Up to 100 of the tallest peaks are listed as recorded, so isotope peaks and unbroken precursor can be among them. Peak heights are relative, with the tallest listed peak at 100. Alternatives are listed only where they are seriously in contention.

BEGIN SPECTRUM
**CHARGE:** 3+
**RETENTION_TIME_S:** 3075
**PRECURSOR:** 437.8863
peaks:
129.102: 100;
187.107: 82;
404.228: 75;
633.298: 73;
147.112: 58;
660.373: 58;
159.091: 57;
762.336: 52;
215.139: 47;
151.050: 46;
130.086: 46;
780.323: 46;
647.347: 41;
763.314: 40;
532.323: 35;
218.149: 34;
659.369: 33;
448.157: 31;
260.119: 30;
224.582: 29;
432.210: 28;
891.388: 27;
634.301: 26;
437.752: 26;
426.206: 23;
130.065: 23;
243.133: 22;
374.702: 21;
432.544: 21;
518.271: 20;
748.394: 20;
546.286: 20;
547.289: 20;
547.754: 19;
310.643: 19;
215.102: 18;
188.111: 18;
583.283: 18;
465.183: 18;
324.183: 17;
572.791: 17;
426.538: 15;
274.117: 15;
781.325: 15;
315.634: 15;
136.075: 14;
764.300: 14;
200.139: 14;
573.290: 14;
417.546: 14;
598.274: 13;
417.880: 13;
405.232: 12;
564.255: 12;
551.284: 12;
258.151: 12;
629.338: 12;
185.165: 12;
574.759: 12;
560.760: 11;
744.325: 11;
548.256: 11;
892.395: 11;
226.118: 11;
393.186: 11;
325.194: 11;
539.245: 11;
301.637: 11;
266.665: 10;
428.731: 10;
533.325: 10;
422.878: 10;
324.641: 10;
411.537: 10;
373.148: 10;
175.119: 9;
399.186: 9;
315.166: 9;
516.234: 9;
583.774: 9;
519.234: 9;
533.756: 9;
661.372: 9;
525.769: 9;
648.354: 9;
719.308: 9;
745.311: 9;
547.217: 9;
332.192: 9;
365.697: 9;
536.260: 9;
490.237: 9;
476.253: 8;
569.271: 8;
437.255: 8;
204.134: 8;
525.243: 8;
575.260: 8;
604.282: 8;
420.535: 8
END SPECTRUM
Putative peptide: NGDRVTDKWAK, carrying a sodium ion in place of a proton (+21.982 Da) at an undetermined site 90%
Observed mass: 1310.637 Da
Fragment assignments: 129.102: y1-18; 130.086: y1-17; 147.112: y1; 159.091: imm. W; 200.139: y2-18; 218.149: y2; 224.582: b4-17^2+; 258.151: y4-17^2+; 266.665: y4^2+; 274.117: b5-17^2+; 324.183: y5^2+; 324.641: b6-17^2+; 365.697: y6-18^2+; 374.702: y6^2+; 393.186: int. D[Cation:Na]RV; 404.228: y3; 405.232: y3 isotope; 432.210: p-17^3+; 432.544: p-17^3+ isotope; 448.157: b4-17; 465.183: b4; 532.323: y4; 533.325: y4 isotope; 539.245: b9-17^2+; 547.217: b5-17; 547.754: b9^2+; 548.256: b9^2+ isotope; 564.255: b5; 574.759: b10-17^2+; 575.260: b10-17^2+ isotope; 583.283: b10^2+; 629.338: y5-18; 647.347: y5; 648.354: y5 isotope; 748.394: y6; 780.323: b7; 781.325: b7 isotope; 891.388: b8-17; 892.395: b8-17 isotope

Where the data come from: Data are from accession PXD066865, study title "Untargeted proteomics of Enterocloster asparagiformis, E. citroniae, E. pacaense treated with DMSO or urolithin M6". Conditions of this sample: material: cell lysate; treatment: vehicle (DMSO); time: 4 h. The protease here was trypsin. Mass spectrometer: Orbitrap Fusion.